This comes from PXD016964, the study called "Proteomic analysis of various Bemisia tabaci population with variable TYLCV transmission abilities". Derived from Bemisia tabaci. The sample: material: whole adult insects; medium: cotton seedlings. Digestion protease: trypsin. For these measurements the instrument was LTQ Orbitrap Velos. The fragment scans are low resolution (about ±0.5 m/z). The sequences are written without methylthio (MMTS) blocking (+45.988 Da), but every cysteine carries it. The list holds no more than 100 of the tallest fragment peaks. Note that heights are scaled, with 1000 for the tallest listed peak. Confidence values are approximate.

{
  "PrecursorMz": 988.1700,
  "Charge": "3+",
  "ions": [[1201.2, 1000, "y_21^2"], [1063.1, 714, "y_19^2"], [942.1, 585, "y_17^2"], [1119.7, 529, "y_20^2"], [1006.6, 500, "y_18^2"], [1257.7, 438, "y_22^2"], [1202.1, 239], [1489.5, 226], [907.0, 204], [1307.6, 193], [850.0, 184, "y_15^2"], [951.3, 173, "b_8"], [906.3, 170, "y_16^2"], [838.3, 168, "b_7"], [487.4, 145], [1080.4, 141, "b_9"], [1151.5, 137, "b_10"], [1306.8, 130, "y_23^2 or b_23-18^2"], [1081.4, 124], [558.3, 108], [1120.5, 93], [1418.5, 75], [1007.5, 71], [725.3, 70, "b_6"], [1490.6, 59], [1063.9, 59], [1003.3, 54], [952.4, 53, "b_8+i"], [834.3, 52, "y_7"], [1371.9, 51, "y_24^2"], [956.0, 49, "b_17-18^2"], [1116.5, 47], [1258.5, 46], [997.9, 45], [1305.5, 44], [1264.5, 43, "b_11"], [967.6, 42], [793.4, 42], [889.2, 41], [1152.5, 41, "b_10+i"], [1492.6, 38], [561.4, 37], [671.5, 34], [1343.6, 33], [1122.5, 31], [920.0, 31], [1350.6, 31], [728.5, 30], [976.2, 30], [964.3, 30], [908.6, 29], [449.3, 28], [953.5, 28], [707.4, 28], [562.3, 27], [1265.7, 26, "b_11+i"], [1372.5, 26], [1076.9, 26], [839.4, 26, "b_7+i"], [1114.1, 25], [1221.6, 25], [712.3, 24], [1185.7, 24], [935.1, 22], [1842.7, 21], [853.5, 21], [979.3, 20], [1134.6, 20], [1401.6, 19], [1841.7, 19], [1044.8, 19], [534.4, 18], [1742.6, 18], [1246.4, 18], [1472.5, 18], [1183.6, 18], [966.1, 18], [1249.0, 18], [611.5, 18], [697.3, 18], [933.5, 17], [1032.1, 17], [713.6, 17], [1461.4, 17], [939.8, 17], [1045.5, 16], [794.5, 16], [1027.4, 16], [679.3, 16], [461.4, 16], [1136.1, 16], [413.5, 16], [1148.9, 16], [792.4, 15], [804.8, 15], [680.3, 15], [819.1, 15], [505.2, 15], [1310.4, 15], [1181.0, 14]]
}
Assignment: GYEVLYLIEAIDEYAVSSLPEFEGKK
ID confidence: 99%
PTMs: none; Formula: C138H208N28O44; Calculated mass: 2961.4899 Da; Precursor mass error: -0.6 ppm; Share of listed intensity explained: 62%; Bond coverage: 10 of 25; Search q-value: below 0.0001; Species: Bemisia tabaci